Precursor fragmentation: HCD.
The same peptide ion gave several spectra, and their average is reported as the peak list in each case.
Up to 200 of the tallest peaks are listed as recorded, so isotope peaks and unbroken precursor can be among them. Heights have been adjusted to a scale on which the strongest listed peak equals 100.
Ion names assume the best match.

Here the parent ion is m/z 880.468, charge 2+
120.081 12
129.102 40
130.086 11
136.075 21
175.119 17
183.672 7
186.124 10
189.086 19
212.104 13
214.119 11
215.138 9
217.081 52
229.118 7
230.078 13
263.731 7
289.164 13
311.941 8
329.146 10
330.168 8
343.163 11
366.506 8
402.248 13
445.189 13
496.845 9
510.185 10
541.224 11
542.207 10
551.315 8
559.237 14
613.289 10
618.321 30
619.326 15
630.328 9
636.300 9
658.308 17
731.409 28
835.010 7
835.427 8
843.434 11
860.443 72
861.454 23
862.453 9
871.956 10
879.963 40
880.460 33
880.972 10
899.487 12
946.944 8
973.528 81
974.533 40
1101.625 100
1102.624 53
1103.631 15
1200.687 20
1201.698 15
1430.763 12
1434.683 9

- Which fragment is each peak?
  175.119 y1 | 289.164 y2 | 402.248 y3 | 618.321 y5 | 731.409 y6 | 860.443 y7 | 973.528 y8 | 1101.625 y9 | 551.315 y9++ | 843.434 y7-NH3 | 871.956 prec-NH3++ | 880.460 prec++ | 189.086 int(SE-CO) | 217.081 int(SE) | 330.168 int(EIS) | 619.326 y5 13C | 861.454 y7 13C | 862.453 y7 13C2 | 880.972 prec++ 13C | 974.533 y8 13C | 1102.624 y9 13C | 1103.631 y9 13C2

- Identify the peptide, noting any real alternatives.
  {"DSVRNSKIEISELNR": "99%"}

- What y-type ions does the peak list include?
  y1, y2, y3, y5, y6, y7, y8 and y9.

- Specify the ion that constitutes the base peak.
  m/z 1101.625 is labelled y9, which refers to the last 9 residues (KIEISELNR), charge 1+.

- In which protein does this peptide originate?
  Keratin, type II cytoskeletal 1 (KRT1, P04264), residues 389 to 403.

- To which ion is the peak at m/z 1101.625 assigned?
  m/z 1101.625: y9, the last 9 residues (KIEISELNR), charge 1+.